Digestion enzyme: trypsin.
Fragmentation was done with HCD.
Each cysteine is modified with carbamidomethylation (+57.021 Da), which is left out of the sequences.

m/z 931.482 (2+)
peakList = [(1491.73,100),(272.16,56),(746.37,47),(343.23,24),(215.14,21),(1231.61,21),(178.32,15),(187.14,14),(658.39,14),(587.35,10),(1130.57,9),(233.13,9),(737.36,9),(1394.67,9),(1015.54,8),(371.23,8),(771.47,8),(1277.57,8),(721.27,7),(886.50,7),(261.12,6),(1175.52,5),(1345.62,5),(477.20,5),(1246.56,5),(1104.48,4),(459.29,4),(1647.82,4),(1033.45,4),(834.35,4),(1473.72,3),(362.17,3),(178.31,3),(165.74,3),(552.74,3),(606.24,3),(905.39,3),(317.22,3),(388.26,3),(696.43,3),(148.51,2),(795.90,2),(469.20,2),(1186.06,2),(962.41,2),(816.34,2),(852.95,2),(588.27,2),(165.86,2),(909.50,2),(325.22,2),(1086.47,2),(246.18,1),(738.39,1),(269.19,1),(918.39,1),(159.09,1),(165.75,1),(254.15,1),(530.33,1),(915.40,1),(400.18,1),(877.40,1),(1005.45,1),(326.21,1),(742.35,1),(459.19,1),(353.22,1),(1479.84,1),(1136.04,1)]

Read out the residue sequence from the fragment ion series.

The precursor at m/z 931.482, charge 2+, has a neutral mass of 1860.949 Da.

In the y series, reading runs from the C-terminus and begins at water plus a proton (19.018):
y2 246.18: +227.16 = a gap, perhaps K + V
y3 317.22: +71.04 = A
y4 388.26: +71.04 = A
y5 459.29: +71.03 = A
y6 530.33: +71.04 = A
y7 587.35: +57.02 = G
y8 658.39: +71.04 = A
y9 771.47: +113.08 = L/I
y10 886.50: +115.03 = D
y11 1015.54: +129.04 = E
y12 1130.57: +115.03 = D
y13 1231.61: +101.04 = T
y14 1394.67: +163.06 = Y
y15 1491.73: +97.06 = P
y ion 1647.82: +156.09 = a gap, perhaps R, or G + V
Subtract the last y ion from the whole peptide (MH+): 214.14 = a gap, perhaps L/I + T

b ions read from the N-terminal end; the starting point is a proton (1.007):
b2 215.14: +214.13 = a gap, perhaps L/I + T
b3 272.16: +57.02 = G
b4 371.23: +99.07 = V

Partial sequence: (214.13 Da)GVPYTDEDLAGAAAA(227.16 Da). Any L could be I.

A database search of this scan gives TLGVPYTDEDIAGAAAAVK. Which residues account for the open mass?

214.13: TL, 214.132 by calculation
227.16: VK, 227.163 by calculation
The whole peptide comes to 1860.947 Da, against 1860.949 measured.

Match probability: 0.99
Peaks accounted for:
- 246.18: y2 +VK
- 317.22: y3 +A
- 388.26: y4 +A
- 459.29: y5 +A
- 530.33: y6 +A
- 587.35: y7 +G
- 658.39: y8 +A
- 771.47: y9 +I
- 886.50: y10 +D
- 1015.54: y11 +E
- 1130.57: y12 +D
- 1231.61: y13 +T
- 1394.67: y14 +Y
- 1491.73: y15 +P
- 746.37: y15²⁺
- 795.90: y16²⁺ +V
- 1647.82: y17 +G
- 215.14: b2 +TL
- 272.16: b3 +G
- 371.23: b4 +V
- 1473.72: y15-H2O
- 737.36: y15-H2O²⁺
- 254.15: b3-H2O
- 353.22: b4-H2O
- 187.14: a2
- 343.23: a4
- 233.13: int(PY-CO)
- 261.12: int(PY)
- 362.17: int(PYT)
- 477.20: int(PYTD)
- 606.24: int(PYTDE)
- 721.27: int(PYTDED)